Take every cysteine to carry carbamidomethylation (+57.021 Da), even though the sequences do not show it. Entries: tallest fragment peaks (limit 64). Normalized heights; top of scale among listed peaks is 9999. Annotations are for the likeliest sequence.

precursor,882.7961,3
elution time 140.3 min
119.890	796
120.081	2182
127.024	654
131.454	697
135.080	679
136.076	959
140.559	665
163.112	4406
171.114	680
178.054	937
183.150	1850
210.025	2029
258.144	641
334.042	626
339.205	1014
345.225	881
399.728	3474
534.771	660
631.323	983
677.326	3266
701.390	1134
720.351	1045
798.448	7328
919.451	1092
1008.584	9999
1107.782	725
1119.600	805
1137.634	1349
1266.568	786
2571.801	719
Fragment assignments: 120.081 -> immonium F, 136.076 -> immonium Y, 171.114 -> b2, 258.144 -> b3, 339.205 -> b4-H2O, 345.225 -> y3, 399.728 -> y8²⁺, 677.326 -> int. PGFFLD, 701.390 -> y7, 720.351 -> b7, 798.448 -> y8, 1008.584 -> y10, 1119.600 -> y11-H2O, 1137.634 -> y11
Assignment: VASVYEAPGFFLDLEPIPGALDAVR (probable, 90%)
Modifications: none
Molecular formula: C124H188N28O36
Intensity explained: 66%
Protein match: 5'(3')-deoxyribonucleotidase, cytosolic type (NT5C, Q8TCD5)
Species: Homo sapiens
Observed mass: 2645.366 Da

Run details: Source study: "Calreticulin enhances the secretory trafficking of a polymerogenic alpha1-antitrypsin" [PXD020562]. The analysed material came from Homo sapiens. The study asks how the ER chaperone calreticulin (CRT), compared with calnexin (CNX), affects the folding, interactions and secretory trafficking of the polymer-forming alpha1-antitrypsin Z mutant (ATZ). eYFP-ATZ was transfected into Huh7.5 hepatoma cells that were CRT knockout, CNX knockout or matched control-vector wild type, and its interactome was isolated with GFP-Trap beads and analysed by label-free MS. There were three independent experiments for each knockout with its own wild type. Recorded for this sample: strain: Huh7.5; material: hepatoma cells; treatment: transfected with eYFP-ATZ; extract: GFP-Trap pull-down of eYFP-ATZ. Digest: trypsin. Fragmentation type: HCD.